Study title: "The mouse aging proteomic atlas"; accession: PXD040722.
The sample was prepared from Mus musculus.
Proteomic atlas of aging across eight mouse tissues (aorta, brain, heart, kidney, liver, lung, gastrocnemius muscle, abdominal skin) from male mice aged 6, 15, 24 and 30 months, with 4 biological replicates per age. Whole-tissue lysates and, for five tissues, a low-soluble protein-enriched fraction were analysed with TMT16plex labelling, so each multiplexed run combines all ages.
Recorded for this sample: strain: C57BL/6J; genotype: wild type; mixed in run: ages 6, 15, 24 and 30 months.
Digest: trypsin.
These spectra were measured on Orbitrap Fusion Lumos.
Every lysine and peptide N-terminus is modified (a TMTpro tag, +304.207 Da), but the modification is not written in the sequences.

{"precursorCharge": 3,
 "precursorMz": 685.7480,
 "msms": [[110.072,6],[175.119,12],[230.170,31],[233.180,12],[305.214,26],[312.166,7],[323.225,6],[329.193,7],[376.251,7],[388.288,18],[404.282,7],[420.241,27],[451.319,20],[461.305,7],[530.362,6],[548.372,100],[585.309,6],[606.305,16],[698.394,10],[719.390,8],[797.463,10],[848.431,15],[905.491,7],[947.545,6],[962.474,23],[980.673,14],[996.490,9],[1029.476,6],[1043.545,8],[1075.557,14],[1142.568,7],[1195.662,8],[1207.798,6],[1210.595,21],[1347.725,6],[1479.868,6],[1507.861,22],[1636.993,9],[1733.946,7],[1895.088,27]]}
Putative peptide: N(deam)GELENIKPK, high, 99%
Chemical formula: C73[13C]21H158N16[15N]6O27
Precursor error: +1.4 ppm
Bond coverage: 8 of 9
Taxon: Mus musculus
Explained peaks: cleaved tag at 305.214, b1 at 420.241, y1 at 451.319, y2-H2O at 530.362, y2 at 548.372, b3 at 606.305, b4 at 719.390, b5 at 848.431, b6 at 962.474, y3 at 980.673, b7 at 1075.557, y5 at 1207.798, a8 at 1479.868, b8 at 1507.861